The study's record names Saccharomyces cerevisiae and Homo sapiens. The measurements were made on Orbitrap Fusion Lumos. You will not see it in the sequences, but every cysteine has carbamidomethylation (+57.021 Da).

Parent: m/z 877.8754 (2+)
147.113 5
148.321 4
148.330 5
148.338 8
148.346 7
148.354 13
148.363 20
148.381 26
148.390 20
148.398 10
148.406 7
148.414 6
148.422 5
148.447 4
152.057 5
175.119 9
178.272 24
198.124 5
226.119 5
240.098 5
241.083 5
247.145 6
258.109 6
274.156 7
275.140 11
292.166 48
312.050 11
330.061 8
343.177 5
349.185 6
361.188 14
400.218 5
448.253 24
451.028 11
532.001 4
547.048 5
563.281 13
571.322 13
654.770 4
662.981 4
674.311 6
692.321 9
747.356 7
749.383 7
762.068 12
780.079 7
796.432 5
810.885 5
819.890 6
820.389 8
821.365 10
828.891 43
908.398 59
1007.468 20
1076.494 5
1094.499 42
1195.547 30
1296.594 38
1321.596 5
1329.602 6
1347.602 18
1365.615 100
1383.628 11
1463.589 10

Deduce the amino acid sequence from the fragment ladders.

A precursor at m/z 877.8754 with charge 2+ means a neutral mass of 1753.736 Da.

Reading from the C-terminal end, the y series starts at water plus a proton (19.018):
y1 175.119: +156.101 = R
y3 349.185: +174.066 = perhaps S + S
y4 448.253: +99.068 = V
y5 563.281: +115.028 = D
y6 692.321: +129.040 = E
y7 821.365: +129.044 = E
y8 908.398: +87.033 = S
y9 1007.468: +99.070 = V
y10 1094.499: +87.031 = S
y11 1195.547: +101.048 = T
y12 1296.594: +101.047 = T
y13 1463.589: +166.995 = S(+79.97)
Subtracting the last y ion from MH+: 291.15 = maybe K + Y; order not shown

These steps get as far as {291.15}S[+79.9663]TTSVSEEDV{174.066}R, leaving the gaps open.

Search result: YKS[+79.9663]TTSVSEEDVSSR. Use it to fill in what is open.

Gap 291.15 -> YK (291.158)
Gap 174.066 -> SS (174.064)
Peptide mass: 1753.741 Da (calculated).

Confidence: 98%
Explained peaks: 175.12: y1 | 349.19: y3 | 448.25: y4 | 563.28: y5 | 692.32: y6 | 821.37: y7 | 908.40: y8 | 1007.47: y9 | 1094.50: y10 | 1195.55: y11 | 1296.59: y12 | 1463.59: y13 | 292.17: b2 | 674.31: y6-H2O | 1076.49: y10-H2O | 1365.62: y13-H3PO4 | 747.36: y14-H3PO4 2+ | 274.16: b2-H2O | 275.14: b2-NH3 | 361.19: b3-H3PO4 | 749.38: b7-H3PO4 | 828.89: precursor-H3PO4 2+